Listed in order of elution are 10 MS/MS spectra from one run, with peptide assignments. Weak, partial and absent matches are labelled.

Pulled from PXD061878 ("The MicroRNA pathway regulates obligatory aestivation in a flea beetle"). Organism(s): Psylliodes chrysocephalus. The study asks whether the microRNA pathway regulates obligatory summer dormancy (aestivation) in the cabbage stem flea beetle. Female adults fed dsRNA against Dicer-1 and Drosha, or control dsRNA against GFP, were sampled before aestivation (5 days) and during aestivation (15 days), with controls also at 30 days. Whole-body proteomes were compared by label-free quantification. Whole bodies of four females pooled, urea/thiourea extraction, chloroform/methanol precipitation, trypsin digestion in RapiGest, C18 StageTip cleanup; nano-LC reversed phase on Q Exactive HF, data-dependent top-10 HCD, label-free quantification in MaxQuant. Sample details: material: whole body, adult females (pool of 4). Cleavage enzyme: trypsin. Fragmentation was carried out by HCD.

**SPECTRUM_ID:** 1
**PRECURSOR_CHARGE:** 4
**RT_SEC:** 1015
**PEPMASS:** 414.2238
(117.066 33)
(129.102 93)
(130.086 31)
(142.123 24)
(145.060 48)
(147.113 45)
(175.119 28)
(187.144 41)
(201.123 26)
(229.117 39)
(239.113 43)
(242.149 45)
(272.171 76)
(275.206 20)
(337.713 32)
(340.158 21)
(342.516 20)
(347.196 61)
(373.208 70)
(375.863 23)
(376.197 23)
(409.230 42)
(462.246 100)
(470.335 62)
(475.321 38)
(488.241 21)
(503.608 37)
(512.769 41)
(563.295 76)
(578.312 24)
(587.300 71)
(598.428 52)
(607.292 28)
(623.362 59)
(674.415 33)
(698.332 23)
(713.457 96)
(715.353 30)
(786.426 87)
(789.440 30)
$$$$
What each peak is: y1 (147.11), y2 (275.21), y4 (475.32), y6 (674.42), y6 2+ (337.71), y7 (789.44), y14 3+ (503.61), b2 (145.06), y1-H2O (129.10), y1-NH3 (130.09), a2 (117.07)
Peptide candidates: {"GSGNAHVQIDAQSIKK isolated at M+1": "strong"}
Chemical formula: C69H117N23O24; Share of listed intensity explained: 25%; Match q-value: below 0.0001; Observed mass: 1652.866 Da (M+1 peak)

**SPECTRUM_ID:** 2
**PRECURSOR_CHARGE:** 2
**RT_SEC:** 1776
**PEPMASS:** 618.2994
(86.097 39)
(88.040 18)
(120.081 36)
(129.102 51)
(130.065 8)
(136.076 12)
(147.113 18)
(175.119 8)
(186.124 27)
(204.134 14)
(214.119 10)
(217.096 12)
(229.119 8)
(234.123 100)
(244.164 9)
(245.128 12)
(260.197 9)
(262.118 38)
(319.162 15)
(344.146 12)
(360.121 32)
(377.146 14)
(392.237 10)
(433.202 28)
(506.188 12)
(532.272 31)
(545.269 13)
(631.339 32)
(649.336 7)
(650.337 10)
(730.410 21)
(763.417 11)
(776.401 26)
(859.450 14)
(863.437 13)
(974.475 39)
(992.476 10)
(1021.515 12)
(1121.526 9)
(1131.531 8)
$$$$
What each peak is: y1 (147.11), y2 (204.13), y3 (319.16), y4 (433.20), y5 (532.27), y6 (631.34), y7 (730.41), y8 (859.45), y9 (974.48), b2 (262.12), b3 (377.15), b4 (506.19), y1-H2O (129.10), y2-H2O (186.12), b3-NH3 (360.12), a2 (234.12), int. VN (214.12), int. EV (229.12), int. DEV (344.15), immonium D (88.04), immonium F (120.08)
Peptide candidates: {"NFDEVVVNN[Deamidated]GK": "very strong"}
Chemical formula: C53H82N14O20; Precursor error: +1.0 ppm; Share of listed intensity explained: 71%; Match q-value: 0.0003; Observed mass: 1234.584 Da

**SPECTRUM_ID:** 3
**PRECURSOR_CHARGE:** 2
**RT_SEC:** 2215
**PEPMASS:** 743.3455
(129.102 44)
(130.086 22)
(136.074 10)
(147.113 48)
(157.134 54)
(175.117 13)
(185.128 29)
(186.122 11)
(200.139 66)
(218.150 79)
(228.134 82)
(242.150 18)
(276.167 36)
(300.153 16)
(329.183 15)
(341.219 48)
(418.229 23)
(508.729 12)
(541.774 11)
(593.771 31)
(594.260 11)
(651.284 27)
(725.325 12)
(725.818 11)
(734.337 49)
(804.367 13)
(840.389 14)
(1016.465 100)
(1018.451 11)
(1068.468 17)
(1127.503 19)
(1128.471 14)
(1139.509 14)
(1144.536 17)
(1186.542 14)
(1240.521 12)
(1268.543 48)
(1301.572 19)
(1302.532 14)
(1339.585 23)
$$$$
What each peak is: y1 (147.11), y2 (218.15), y4 (418.23), y11 (1186.54), y11 2+ (593.77), y12 (1301.57), y12 2+ (651.28), b2 (185.13), b3 (300.15), b8 (804.37), b10 (1068.47), b11 (1139.51), b12 (1268.54), b13 (1339.59), y1-H2O (129.10), y1-NH3 (130.09), y2-H2O (200.14), y3-H2O (329.18), a2 (157.13), precursor-H2O 2+ (734.34)
Peptide candidates: {"ALDSMQASLEAEAK and a sodium ion in place of a proton (+21.982 Da), position not fixed by the fragments": "strong"}
Observed mass: 1484.676 Da

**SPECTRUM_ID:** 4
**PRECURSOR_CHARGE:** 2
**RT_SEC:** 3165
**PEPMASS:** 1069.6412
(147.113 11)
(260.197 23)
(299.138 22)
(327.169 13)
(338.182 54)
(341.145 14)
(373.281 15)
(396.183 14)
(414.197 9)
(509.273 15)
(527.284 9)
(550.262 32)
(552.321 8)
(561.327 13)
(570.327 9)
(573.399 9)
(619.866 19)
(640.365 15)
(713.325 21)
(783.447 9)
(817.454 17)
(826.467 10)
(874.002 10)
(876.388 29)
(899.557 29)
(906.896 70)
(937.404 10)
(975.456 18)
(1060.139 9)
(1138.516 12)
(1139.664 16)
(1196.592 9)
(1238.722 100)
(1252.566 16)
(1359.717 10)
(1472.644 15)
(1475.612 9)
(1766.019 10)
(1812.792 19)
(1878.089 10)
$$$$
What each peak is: y1 (147.11), y2 (260.20), y3 (373.28), y5 (573.40), y9 (899.56), b11 (1238.72), b11 2+ (619.87), b16 2+ (826.47), b18 (1878.09), b3-H2O (338.18), b16-H2O 2+ (817.45), b17-H2O 2+ (874.00), precursor-H2O 2+ (1060.14), int. PSAA (327.17), int. PSAAS (414.20), int. PSAASL (527.28)
Peptide candidates: {"IQNRQATITVIPSAASLIIK isolated at M+1": "strong"}
Chemical formula: C95H169N27O28; Share of listed intensity explained: 46%; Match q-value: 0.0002; Observed mass: 2137.268 Da (M+1 peak)

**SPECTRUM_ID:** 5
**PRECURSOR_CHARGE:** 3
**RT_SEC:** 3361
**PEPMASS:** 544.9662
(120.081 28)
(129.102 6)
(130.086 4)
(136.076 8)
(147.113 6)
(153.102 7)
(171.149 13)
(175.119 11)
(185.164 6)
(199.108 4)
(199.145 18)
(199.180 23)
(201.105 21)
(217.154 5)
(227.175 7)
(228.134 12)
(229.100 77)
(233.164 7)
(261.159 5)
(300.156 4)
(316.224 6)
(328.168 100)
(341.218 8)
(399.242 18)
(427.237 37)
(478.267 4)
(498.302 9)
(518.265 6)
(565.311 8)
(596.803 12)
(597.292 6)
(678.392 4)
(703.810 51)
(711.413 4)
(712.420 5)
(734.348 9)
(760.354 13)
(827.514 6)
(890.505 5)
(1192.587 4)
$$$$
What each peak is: y1 (147.11), y4 (518.27), y6 (734.35), y10 (1192.59), y10 2+ (596.80), b2 (228.13), y1-H2O (129.10), y1-NH3 (130.09), immonium F (120.08)
Peptide candidates: {"VQVLPTFLSESFHK isolated at M+1": "moderate"}
Observed mass: 1631.877 Da (M+1 peak)

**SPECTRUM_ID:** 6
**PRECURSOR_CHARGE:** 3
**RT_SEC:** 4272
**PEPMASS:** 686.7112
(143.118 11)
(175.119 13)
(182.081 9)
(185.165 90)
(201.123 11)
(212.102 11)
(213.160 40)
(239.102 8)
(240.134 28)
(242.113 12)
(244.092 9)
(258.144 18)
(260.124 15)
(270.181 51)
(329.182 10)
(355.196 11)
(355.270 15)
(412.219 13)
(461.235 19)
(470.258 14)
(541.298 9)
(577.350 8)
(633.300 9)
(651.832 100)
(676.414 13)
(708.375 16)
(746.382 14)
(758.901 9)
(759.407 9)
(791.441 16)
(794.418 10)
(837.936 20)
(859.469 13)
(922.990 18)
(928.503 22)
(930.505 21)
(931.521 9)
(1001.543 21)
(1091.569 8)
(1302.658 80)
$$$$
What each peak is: y1 (175.12), y5 (577.35), y6 (676.41), y7 (791.44), y8 (928.50), y9 (1091.57), y11 (1302.66), y11 2+ (651.83), y12 2+ (708.38), y13 2+ (758.90), y14 2+ (794.42), y15 2+ (837.94), y17 2+ (922.99), b2 (213.16), b3 (270.18), a2 (185.17), int. LS (201.12), int. PN (212.10), int. GLS-H2O (240.13), int. SAT-H2O (242.11), int. GLS (258.14), int. SAT (260.12), int. GLSA (329.18), y13 2+ isotope (759.41)
Peptide candidates: {"LVGLSATLPNYHDVAAFLR isolated at M+1": "very strong"}
Chemical formula: C95H149N25O26; Share of listed intensity explained: 75%; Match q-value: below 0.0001; Observed mass: 2057.112 Da (M+1 peak)

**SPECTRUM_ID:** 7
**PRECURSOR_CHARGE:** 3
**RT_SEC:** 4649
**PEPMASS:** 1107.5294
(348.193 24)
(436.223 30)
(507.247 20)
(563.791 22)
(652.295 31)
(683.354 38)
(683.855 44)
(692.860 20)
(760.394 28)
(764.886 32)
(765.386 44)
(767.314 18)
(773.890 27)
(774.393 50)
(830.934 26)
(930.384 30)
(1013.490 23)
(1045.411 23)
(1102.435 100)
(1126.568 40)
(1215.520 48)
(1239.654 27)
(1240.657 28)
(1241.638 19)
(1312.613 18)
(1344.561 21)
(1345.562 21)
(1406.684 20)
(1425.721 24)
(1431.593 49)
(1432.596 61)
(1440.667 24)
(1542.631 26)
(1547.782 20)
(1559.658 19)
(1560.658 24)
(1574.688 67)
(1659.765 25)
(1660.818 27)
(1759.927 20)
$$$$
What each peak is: y4 (436.22), y6 (652.30), y7 (767.31), y8 (930.38), y9 (1045.41), y10 (1102.44), y11 (1215.52), y12 (1344.56), y13 (1431.59), y14 (1559.66), b9 (1013.49), b9 2+ (507.25), b10 (1126.57), b10 2+ (563.79), b11 (1239.65), b14 2+ (773.89), y14-NH3 (1542.63), b13-H2O 2+ (683.35), b14-H2O 2+ (764.89), int. FVT (348.19), b13-H2O 2+ isotope (683.86), b14-H2O 2+ isotope (765.39), b14 2+ isotope (774.39), b11 isotope (1240.66), y12 isotope (1345.56), y13 isotope (1432.60), y14 isotope (1560.66)
Peptide candidates: {"LPC[Carbamidomethyl]SFVTHALLGSYLVQSELGDYDSETMGK isolated at M+3": "strong"}
Chemical formula: C146H225N35O49S2; Share of listed intensity explained: 73%; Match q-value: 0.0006; Observed mass: 3319.566 Da (M+3 peak)

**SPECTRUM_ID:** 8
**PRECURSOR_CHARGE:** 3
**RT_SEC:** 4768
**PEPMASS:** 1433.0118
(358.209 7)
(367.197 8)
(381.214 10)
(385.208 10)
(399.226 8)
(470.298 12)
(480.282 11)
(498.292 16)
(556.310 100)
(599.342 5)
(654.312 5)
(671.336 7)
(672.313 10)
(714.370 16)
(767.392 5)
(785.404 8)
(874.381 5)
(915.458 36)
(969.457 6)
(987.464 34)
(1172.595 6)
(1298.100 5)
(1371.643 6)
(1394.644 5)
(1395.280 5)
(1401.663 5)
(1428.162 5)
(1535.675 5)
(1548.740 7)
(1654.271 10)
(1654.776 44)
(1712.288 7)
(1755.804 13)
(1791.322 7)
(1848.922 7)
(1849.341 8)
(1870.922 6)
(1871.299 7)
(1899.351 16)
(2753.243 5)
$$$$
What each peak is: y3 (358.21), y5 (556.31), y6 (671.34), y8 (915.46), y11 (1172.60), y26 2+ (1428.16), y28 2+ (1548.74), y30 2+ (1654.78), y31 2+ (1712.29), y32 2+ (1755.80), y33 2+ (1791.32), y35 2+ (1899.35), y39 3+ (1394.64), b4 (399.23), b5 (498.29), b6 (599.34), b7 (714.37), b8 (785.40), b10 (987.46), y6-NH3 (654.31), b4-H2O (381.21), b5-H2O (480.28), b8-H2O (767.39), b10-H2O (969.46), a5 (470.30), int. PSTV (385.21)
Peptide candidates: {"LPSTVTDASDPDIQLFFTVTSHQ[Deamidated]C[Carbamidomethyl]SSTGESGLPFDPTNPK isolated at M+2": "strong"}
Chemical formula: C187H284N46O68S; Share of listed intensity explained: 81%; Observed mass: 4296.014 Da (M+2 peak)

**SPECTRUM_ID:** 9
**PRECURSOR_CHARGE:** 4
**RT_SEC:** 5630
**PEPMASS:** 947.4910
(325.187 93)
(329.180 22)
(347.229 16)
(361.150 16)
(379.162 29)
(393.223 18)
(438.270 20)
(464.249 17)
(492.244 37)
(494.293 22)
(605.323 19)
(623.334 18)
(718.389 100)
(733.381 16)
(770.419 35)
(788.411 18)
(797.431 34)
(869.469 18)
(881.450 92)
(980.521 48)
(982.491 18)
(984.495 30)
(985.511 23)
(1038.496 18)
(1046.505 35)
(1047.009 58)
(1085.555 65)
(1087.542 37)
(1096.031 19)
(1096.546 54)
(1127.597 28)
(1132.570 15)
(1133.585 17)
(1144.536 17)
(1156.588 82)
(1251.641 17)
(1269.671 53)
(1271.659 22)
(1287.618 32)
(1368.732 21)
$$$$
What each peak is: y3 (347.23), y4 (494.29), y5 (623.33), y6 (770.42), y7 (869.47), y8 (984.50), y9 (1085.56), y10 (1156.59), y11 (1269.67), y12 (1368.73), y14 2+ (797.43), b3 (379.16), b4 (492.24), b5 (605.32), b6 (733.38), b19 2+ (1046.51), b20 2+ (1096.03), y11-H2O (1251.64), y14-H2O 2+ (788.41), b3-H2O (361.15), b20-NH3 2+ (1087.54), a4 (464.25), int. VPQ (325.19), int. TNL (329.18), int. PQVL (438.27), b19 2+ isotope (1047.01)
Peptide candidates: {"YTNLLQSNILDGGHFAAFEVPQVLATDVFEFVTK isolated at M+3": "strong"}
Chemical formula: C176H263N41O52; Share of listed intensity explained: 63%; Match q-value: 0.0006; Observed mass: 3785.935 Da (M+3 peak)

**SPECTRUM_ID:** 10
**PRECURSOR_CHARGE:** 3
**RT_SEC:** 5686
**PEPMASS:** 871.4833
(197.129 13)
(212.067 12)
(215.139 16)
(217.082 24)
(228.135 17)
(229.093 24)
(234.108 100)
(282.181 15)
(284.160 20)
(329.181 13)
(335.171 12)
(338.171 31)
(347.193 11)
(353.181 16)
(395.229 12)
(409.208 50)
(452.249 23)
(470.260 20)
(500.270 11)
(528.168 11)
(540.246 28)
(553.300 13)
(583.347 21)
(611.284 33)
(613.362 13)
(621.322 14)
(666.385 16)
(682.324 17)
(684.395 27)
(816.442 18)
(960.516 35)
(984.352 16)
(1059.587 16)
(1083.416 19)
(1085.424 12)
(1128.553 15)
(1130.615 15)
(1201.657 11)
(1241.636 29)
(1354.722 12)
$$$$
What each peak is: y2 (234.11), y3 (347.19), y8 (816.44), b5 (500.27), b7 (684.40), b11 (1128.55), b12 (1241.64), b13 (1354.72), y2-NH3 (217.08), y3-H2O (329.18), b3-H2O (282.18), b7-H2O (666.39), int. PVS (284.16), int. PVSSV (470.26), int. PVSSVI (583.35)
Peptide candidates: {"VSIAELAENSNILINLTPVSSVITN isolated at M+1": "strong"}
Chemical formula: C114H195N29O40; Share of listed intensity explained: 42%; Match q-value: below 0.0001; Observed mass: 2611.428 Da (M+1 peak)